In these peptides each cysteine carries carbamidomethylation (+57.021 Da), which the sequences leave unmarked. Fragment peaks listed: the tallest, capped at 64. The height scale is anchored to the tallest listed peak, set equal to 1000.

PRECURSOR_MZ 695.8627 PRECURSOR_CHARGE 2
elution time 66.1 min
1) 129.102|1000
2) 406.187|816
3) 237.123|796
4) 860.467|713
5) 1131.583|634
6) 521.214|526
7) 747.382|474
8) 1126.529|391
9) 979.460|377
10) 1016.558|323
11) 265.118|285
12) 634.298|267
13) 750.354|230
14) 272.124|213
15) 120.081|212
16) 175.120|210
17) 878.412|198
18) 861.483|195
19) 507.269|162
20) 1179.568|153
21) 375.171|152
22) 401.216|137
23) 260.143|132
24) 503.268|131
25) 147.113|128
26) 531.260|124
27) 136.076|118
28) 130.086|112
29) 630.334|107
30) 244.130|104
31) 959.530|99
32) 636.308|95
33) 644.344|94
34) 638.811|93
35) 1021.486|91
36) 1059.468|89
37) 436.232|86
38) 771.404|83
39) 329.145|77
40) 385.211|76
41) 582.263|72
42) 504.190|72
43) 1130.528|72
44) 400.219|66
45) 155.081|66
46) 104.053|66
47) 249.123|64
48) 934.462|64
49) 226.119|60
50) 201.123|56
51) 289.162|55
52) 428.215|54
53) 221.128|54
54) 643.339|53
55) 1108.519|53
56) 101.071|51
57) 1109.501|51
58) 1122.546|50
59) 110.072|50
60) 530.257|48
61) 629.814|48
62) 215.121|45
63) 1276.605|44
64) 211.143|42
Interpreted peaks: 175.120 -> y1 +R | 406.187 -> y3 +CA | 521.214 -> y4 +N[+0.9840] | 634.298 -> y5 +I | 747.382 -> y6 +L | 860.467 -> y7 +I | 959.530 -> y8 +V | 1016.558 -> y9 +G | 1131.583 -> y10 +D | 260.143 -> b2 +MK | 375.171 -> b3 +D | 531.260 -> b5 +GV | 644.344 -> b6 +I | 504.190 -> y4-NH3 | 503.268 -> a5 | 244.130 -> internal KD | 272.124 -> internal DGV | 385.211 -> internal DGVI | 400.219 -> internal KDGV | 104.053 -> Imm-M
First choice: MKDGVILIN[+0.9840]CAR
Confidence: secure
Modifications: deamidation on N9
Calculated mass: 1389.7108 Da
Intensity explained: 45%
Backbone bonds with an ion: 9 of 11
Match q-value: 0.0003
Protein: D-3-phosphoglycerate dehydrogenase (serA, A0AAI8MLS1)
Measured neutral mass: 1389.711 Da
Order taken from the database: M1-K2, C10-A11

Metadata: Organism: Helicobacter cinaedi CCUG 18818 = ATCC BAA-847. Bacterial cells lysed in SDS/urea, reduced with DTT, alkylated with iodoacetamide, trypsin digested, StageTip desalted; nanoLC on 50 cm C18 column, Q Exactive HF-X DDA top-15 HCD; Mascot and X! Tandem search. Conditions of this sample: strain: ATCC BAA-847. The digestion used trypsin.